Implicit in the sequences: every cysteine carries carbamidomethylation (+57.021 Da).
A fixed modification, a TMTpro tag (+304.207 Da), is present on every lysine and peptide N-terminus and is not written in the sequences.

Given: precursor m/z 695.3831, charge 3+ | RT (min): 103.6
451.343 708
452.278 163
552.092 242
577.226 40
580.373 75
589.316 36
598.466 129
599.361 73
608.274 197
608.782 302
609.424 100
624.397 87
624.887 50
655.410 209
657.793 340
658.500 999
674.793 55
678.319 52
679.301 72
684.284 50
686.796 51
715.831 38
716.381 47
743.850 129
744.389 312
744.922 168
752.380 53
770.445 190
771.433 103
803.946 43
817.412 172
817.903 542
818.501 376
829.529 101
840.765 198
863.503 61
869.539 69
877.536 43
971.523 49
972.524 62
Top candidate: GFYEGIMLVDGFK [strong, 90%]
Molecular formula: C86[13C]14H152N16[15N]4O25S
Precursor error: -1.7 ppm
Intensity explained: 9%
Measured neutral mass: 2083.127 Da
Residues whose order the peaks leave open: G1-I6, M7-L8, G11-K13
Peak assignments: y2-18 = 580.373, y3 = 655.410, y4 = 770.445, y5 = 869.539, b6 = 971.523

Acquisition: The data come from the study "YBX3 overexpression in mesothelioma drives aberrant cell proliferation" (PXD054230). Species sampled: Homo sapiens. Digest: trypsin. These are CID spectra acquired on Orbitrap Fusion Lumos.